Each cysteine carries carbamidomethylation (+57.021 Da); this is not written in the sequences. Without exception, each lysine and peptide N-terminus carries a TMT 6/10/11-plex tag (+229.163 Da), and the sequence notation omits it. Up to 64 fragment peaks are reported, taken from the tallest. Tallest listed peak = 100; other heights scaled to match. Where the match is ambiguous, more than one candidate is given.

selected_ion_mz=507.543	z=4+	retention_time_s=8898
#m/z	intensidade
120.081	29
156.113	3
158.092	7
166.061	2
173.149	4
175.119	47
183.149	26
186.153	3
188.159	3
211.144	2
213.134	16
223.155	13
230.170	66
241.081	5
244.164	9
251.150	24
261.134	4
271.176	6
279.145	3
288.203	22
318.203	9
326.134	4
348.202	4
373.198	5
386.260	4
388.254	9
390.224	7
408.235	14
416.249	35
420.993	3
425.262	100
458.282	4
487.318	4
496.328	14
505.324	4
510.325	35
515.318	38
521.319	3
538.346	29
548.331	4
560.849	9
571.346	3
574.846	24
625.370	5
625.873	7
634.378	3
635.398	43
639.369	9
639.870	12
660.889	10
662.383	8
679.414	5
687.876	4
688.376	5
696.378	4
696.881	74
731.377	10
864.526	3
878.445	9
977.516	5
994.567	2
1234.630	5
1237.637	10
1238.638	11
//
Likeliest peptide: WVFKEEDPIHLR (99%)
Elemental formula: C90[13C]8H149N21[15N]2O23 | Monoisotopic mass: 2026.1406 Da | Explained intensity: 81% | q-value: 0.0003 | Measured neutral mass: 2026.143 Da
Peak annotations: imm F (120.081), y1-NH3 (158.092), y1 (175.119), internal PI-CO (183.149), internal PI (211.144), y3 2+ (213.134), internal IH-CO (223.155), tag ion (230.170), internal IH (251.150), y2-NH3 (271.176), y2 (288.203), y5 2+ (318.203), internal PIH (348.202), a1 (388.254), y3-NH3 (408.235), b1 (416.249), y3 (425.262), a2 (487.318), b4 2+ (510.325), b2 (515.318), y4-NH3 (521.319), y4 (538.346), b5 2+ (574.846), internal FKE (634.378), y5 (635.398), b6 2+ (639.369), b6 2+ M+1 (639.870), b3 (662.383), b7-H2O 2+ (687.876), b7-H2O 2+ M+1 (688.376), b7 2+ (696.881), internal KEED (731.377)

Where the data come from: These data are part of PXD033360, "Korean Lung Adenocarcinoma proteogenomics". Sample origin: Homo sapiens. The sample: material: lung tissue; clinical group: never-smoker lung adenocarcinoma without EGFR or ALK alteration; extract: tryptic peptides, high-pH reversed-phase fraction, global proteome; fraction: 15. For digestion, trypsin was used. Data were collected with HCD fragmentation on Q Exactive.